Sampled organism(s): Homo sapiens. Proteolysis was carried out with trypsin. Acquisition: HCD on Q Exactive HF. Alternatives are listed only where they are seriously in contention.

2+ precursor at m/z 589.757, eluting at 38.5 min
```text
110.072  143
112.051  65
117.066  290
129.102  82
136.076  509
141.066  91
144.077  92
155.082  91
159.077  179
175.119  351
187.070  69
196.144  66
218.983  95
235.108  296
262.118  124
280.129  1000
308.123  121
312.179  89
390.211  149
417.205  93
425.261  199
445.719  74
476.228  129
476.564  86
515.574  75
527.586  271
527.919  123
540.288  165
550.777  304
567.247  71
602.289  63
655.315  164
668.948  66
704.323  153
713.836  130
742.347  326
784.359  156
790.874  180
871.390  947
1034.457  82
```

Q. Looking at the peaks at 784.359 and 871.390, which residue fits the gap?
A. The residue mass of serine (S) is 87.032, which matches the gap of 87.031.

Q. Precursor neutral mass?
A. Taking the proton mass 1.00728 off the m/z and then multiplying by 2 gives 1177.499 Da.

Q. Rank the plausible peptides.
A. [Carbamidomethyl]-SYSEDDIHR, 85%; else something unlisted, 15%

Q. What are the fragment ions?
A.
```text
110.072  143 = H immonium
112.051  65 = none
117.066  290 = a1
129.102  82 = none
136.076  509 = Y immonium
141.066  91 = none
144.077  92 = none
155.082  91 = none
159.077  179 = none
175.119  351 = y1
187.070  69 = none
196.144  66 = none
218.983  95 = none
235.108  296 = none
262.118  124 = none
280.129  1000 = a2
308.123  121 = b2
312.179  89 = y2
390.211  149 = none
417.205  93 = none
425.261  199 = y3
445.719  74 = none
476.228  129 = none
476.564  86 = none
515.574  75 = none
527.586  271 = none
527.919  123 = none
540.288  165 = y4
550.777  304 = none
567.247  71 = none
602.289  63 = none
655.315  164 = y5
668.948  66 = none
704.323  153 = none
713.836  130 = none
742.347  326 = none
784.359  156 = y6
790.874  180 = none
871.390  947 = y7
1034.457  82 = y8
```

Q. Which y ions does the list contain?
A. y1, y2, y3, y4, y5, y6, y7 and y8.